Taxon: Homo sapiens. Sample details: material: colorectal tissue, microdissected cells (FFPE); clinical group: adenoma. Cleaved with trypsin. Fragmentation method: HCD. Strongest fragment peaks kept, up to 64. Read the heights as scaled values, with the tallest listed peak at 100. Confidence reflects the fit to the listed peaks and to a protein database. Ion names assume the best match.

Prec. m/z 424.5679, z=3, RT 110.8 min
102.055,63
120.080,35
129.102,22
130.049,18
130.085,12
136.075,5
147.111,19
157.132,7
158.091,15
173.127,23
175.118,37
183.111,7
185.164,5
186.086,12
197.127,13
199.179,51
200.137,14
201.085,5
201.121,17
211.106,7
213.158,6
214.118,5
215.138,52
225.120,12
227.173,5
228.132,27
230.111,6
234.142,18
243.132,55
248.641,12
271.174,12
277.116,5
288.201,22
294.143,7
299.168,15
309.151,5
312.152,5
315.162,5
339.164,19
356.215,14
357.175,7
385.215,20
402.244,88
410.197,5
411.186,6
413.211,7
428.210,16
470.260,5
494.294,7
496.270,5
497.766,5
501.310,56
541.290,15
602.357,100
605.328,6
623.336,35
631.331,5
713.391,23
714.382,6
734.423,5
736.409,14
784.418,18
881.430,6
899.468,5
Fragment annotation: y1 at 175.12, y2 at 288.20, y3 at 402.24, y4 at 501.31, y5 at 602.36, b2 at 243.13, b3 at 356.22, b4 at 470.26, b5 at 541.29, y1-NH3 at 158.09, y2-NH3 at 271.17, y3-NH3 at 385.22, y6-H2O at 713.39, y6-NH3 at 714.38, y7-H2O at 784.42, b2-H2O at 225.12, a2 at 215.14, int TV-CO at 173.13, int TV-H2O at 183.11, int NA at 186.09, int LN-CO at 200.14, int AE at 201.09, int TV at 201.12, int VN at 214.12, int LN at 228.13, int LNA at 299.17, int TVN at 315.16, int ELN-H2O at 339.16, int ELN at 357.18, int ELNA at 428.21, immonium E at 102.06
Call: IELNAETVNLR [99%]
Calculated monoisotopic mass: 1270.6881 Da
Mass error: -4.9 ppm
Intensity explained: 68%
Bond coverage: 9 of 10
From protein: Beta/gamma crystallin domain-containing protein 1 (CRYBG1, Q9Y4K1)
Protein positions: 1925-1935
Organism: Homo sapiens
Measured neutral mass: 1270.682 Da
Residues the ladder does not order: I1-E2